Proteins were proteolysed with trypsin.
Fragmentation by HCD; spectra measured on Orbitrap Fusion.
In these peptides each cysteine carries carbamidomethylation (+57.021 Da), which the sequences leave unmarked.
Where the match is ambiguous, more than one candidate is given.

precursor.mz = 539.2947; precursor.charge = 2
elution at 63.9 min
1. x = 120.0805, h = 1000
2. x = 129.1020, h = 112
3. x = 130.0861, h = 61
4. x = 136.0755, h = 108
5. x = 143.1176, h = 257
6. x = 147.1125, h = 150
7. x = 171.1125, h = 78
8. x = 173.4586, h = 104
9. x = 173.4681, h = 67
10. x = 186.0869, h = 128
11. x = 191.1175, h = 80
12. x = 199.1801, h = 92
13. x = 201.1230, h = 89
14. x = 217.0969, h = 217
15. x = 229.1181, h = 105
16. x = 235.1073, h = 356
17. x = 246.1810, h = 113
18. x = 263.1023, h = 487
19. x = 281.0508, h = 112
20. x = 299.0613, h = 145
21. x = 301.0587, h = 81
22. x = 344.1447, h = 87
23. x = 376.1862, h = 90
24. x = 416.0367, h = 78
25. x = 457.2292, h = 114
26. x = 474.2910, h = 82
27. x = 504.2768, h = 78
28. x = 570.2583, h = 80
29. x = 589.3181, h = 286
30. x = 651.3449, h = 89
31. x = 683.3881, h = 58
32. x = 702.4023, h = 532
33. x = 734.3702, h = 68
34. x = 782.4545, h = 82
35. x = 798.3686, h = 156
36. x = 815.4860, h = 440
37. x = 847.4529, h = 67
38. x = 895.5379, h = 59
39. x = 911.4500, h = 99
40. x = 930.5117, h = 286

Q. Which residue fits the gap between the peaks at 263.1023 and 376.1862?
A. The gap equals 113.0839 and corresponds to leucine or isoleucine (L/I), which has a residue mass of 113.0841.

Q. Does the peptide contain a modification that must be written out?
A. Modifications to report: none.

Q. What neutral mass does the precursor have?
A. Mass (neutral) 1076.575 Da, computed as (m/z − 1.00728) × 2.

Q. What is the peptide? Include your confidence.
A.
1. FDILDEVVK: 99%

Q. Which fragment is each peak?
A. 147.1125 is y1+ +K; 246.1810 is y2+ +V; 474.2910 is y4+ +EV; 589.3181 is y5+ +D; 702.4023 is y6+ +L; 815.4860 is y7+ +I; 930.5117 is y8+ +D; 263.1023 is b2+ +FD; 376.1862 is b3+ +I; 129.1020 is y1-H2O+; 130.0861 is y1-NH3+; 235.1073 is a2+; 201.1230 is DI-CO internal; 229.1181 is DI internal; 344.1447 is DEV internal; 457.2292 is DILD internal; 120.0805 is F immonium

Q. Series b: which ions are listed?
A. b2 and b3.

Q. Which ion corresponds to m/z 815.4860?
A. m/z 815.4860 is y7+: the last 7 residues (ILDEVVK), charge 1+.

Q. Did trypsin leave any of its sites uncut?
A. Missed sites: 0.

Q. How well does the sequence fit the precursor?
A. We calculate m/z 539.2950, so the error is -0.5 ppm.